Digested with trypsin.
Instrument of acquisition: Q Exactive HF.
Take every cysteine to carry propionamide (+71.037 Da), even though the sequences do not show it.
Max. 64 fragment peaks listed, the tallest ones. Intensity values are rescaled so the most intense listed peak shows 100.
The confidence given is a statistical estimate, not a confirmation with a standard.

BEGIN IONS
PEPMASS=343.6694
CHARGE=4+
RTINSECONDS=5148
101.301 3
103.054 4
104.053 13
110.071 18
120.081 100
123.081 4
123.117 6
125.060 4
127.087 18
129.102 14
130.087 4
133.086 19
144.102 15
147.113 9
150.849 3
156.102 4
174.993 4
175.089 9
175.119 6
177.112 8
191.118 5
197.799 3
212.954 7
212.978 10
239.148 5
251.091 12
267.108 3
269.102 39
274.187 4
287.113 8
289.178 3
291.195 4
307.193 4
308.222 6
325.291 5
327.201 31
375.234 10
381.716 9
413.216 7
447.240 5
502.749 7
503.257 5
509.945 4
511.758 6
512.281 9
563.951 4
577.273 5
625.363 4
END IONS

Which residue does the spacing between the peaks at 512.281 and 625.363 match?
The residue mass of leucine or isoleucine (L/I) is 113.084, which matches the gap of 113.082.

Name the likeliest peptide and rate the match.
FAMEMHIVHEK
Est. probability: 0.99
Not ruled out: none close

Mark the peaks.
immonium M = 104.053; immonium H = 110.071; immonium F = 120.081; y1-H2O = 129.102; y1-NH3 = 130.087; y1 = 147.113; a2 = 191.118; int(HE) = 267.108; y6²⁺ = 381.716; y3 = 413.216; y7²⁺ = 447.240; y8-H2O²⁺ = 502.749; y8²⁺ = 511.758; y4 = 512.281; y9²⁺ = 577.273; y5 = 625.363

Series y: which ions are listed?
y1, y3, y4, y5, y6, y7, y8 and y9.

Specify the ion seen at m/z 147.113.
The ion at m/z 147.113 is y1, corresponding to the last residue (K), charge 1+.

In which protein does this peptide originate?
Carbonic anhydrase 4 (CA4, Q95323), residues 135 to 145.